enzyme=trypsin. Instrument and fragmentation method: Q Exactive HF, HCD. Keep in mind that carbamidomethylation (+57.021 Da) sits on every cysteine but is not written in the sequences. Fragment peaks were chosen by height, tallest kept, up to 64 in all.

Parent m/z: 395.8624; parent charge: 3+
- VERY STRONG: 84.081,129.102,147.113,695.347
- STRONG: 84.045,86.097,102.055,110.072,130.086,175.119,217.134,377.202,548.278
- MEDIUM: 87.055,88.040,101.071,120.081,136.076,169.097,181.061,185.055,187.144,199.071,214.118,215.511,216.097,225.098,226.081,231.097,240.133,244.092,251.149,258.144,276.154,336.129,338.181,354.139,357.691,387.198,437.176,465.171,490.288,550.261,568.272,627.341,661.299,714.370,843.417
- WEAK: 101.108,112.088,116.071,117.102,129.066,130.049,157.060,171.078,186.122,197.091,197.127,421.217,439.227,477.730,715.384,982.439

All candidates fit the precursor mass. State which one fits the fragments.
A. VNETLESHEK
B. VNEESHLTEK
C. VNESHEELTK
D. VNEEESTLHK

(B)
Matching b and y ions: 4 for A, 9 for B, 4 for C and 5 for D.

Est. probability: 0.99
Ion assignments:
- immonium E-H2O, 84.045
- immonium K-NH3, 84.081
- immonium L/I, 86.097
- immonium N, 87.055
- immonium K, 101.108
- immonium E, 102.055
- immonium H, 110.072
- y1-H2O, 129.102
- y1-NH3, 130.086
- y1, 147.113
- a2, 186.122
- b2-NH3, 197.091
- b2, 214.118
- y2-H2O, 258.144
- y2, 276.154
- internal-ESH-H2O, 336.129
- internal-SHL, 338.181
- internal-ESH, 354.139
- y6 2+, 357.691
- y3, 377.202
- internal-SHLT, 439.227
- y8-H2O 2+, 477.730
- y4, 490.288
- y5, 627.341
- y6, 714.370
- y7, 843.417